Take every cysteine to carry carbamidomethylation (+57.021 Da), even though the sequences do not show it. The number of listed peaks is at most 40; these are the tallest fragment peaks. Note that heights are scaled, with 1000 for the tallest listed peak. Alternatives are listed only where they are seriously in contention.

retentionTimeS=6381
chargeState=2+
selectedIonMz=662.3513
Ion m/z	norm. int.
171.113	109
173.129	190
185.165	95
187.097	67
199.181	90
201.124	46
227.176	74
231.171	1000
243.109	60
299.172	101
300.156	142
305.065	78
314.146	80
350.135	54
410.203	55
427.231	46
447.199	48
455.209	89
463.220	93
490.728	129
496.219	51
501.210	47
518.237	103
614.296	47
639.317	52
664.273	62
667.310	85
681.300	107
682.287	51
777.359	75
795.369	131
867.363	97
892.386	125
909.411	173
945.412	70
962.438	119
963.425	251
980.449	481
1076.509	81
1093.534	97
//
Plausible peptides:
  LGEYGFQNAILV [uncertain, 50%]
  LGEYGFQNALIV [uncertain, 50%]
The I/L forms fit the peaks equally well.
Matched peaks, taking the likeliest candidate: y2 at 231.171; b9 at 980.449; b9-NH3 at 963.425; b8 at 909.411; b3 at 300.156; b7 at 795.369; b8-NH3 at 892.386; b9-H2O at 962.438; b2 at 171.113; int(NAI) at 299.172; b10 at 1093.534; b4 at 463.220; int(IL-CO) at 199.181; b6 at 667.310; b10-NH3 at 1076.509; int(QNA) at 314.146; b7-H2O at 777.359; int(IL) at 227.176; int(QN) at 243.109; int(GEY) at 350.135; a6 at 639.317; int(YGFQ) at 496.219; int(GFQN) at 447.199; int(QNAI) at 427.231

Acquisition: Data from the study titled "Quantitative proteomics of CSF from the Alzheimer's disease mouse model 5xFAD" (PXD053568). The sample was prepared from Mus musculus. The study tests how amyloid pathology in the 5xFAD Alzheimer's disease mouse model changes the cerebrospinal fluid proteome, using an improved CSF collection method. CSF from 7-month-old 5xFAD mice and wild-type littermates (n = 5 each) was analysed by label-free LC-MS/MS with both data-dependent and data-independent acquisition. Conditions of this sample: material: cerebrospinal fluid. Cleaved with trypsin. The instrument in this experiment was Q Exactive HF; ions were fragmented by HCD.